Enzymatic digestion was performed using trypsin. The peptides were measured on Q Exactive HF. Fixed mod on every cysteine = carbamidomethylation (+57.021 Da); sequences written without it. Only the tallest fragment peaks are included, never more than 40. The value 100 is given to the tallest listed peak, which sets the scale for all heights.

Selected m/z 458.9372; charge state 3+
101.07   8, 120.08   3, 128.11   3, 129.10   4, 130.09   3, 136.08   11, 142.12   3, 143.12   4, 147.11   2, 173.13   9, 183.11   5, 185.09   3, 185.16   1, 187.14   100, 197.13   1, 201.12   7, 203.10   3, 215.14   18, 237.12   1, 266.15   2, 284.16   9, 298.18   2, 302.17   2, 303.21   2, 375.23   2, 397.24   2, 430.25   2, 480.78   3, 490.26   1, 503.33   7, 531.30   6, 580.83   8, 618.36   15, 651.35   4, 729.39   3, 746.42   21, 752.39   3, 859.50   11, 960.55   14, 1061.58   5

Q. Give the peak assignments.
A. 147.11 = y1 +K | 303.21 = y2 +R | 503.33 = y4 +SI | 618.36 = y5 +D | 746.42 = y6 +Q | 859.50 = y7 +L | 430.25 = y7^2+ | 960.55 = y8 +T | 480.78 = y8^2+ | 531.30 = y9^2+ +T | 580.83 = y10^2+ +V | 215.14 = b2 +TI | 129.10 = y1-H2O | 130.09 = y1-NH3 | 729.39 = y6-NH3 | 197.13 = b2-H2O | 397.24 = b4-H2O | 187.14 = a2 | 173.13 = internal-VT-CO | 183.11 = internal-VT-H2O | 185.09 = internal-TT-H2O | 201.12 = internal-VT | 203.10 = internal-TT | 284.16 = internal-VTT-H2O | 302.17 = internal-VTT | 101.07 = imm. Q

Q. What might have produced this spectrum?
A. TIVTTLQDSIRK (99%)